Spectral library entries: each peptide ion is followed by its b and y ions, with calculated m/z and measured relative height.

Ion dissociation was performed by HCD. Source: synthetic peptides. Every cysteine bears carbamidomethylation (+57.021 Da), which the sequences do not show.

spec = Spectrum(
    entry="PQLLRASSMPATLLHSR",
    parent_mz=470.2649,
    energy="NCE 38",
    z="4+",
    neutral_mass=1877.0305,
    peaks=[(175.119, 41, "y_1"), (200.109, 30, "y_3 2+"), (226.119, 33, "b_2"), (256.651, 12, "y_4 2+"), (262.151, 44, "y_2"), (304.698, 1, "b_5 2+"), (313.193, 3, "y_5 2+"), (340.216, 1, "b_6 2+"), (363.716, 3, "y_6 2+"), (383.732, 6, "b_7 2+"), (399.210, 100, "y_3"), (427.248, 29, "b_8 2+"), (447.761, 3, "y_8 2+"), (492.768, 16, "b_9 2+"), (512.294, 98, "y_4"), (541.295, 7, "b_10 2+"), (576.813, 4, "b_11 2+"), (625.378, 45, "y_5"), (679.425, 1, "b_6"), (726.426, 46, "y_6"), (740.421, 4, "b_14 2+"), (766.457, 3, "b_7"), (797.463, 25, "y_7"), (853.489, 27, "b_8"), (894.516, 25, "y_8"), (984.530, 50, "b_9"), (1112.588, 1, "y_10"), (1152.619, 4, "b_11"), (1253.667, 3, "b_12")]
)

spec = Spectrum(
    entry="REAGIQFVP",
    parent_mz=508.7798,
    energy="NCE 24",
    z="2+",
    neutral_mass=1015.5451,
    peaks=[(116.071, 72, "y_1"), (215.139, 26, "y_2"), (328.180, 33, "b_6 2+"), (401.714, 47, "b_7 2+"), (451.248, 15, "b_8 2+"), (655.352, 54, "b_6"), (802.421, 85, "b_7"), (901.489, 100, "b_8")]
)

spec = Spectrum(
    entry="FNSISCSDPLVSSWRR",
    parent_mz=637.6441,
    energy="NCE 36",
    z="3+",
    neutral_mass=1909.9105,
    peaks=[(175.119, 9, "y_1"), (262.119, 12, "b_2"), (349.151, 5, "b_3"), (395.720, 1, "y_6 2+"), (500.788, 100, "y_8 2+"), (558.301, 2, "y_9 2+"), (601.817, 2, "y_10 2+"), (604.331, 1, "y_4"), (681.833, 4, "y_11 2+"), (691.363, 3, "y_5"), (725.349, 24, "y_12 2+"), (781.891, 4, "y_13 2+"), (790.432, 2, "y_6"), (825.407, 10, "y_14 2+"), (882.428, 2, "y_15 2+"), (903.516, 1, "y_7"), (1000.569, 4, "y_8")]
)

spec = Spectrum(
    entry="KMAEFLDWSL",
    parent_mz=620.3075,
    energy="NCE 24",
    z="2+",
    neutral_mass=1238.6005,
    peaks=[(132.102, 36, "y_1"), (219.134, 80, "y_2"), (260.143, 2, "b_2"), (331.180, 3, "b_3"), (405.213, 14, "y_3"), (460.222, 13, "b_4"), (511.244, 13, "b_8 2+"), (520.240, 7, "y_4"), (554.760, 22, "b_9 2+"), (607.291, 13, "b_5"), (633.324, 5, "y_5"), (720.375, 37, "b_6"), (780.393, 5, "y_6"), (835.402, 60, "b_7"), (909.435, 3, "y_7"), (980.472, 11, "y_8"), (1021.481, 100, "b_8"), (1108.513, 56, "b_9")]
)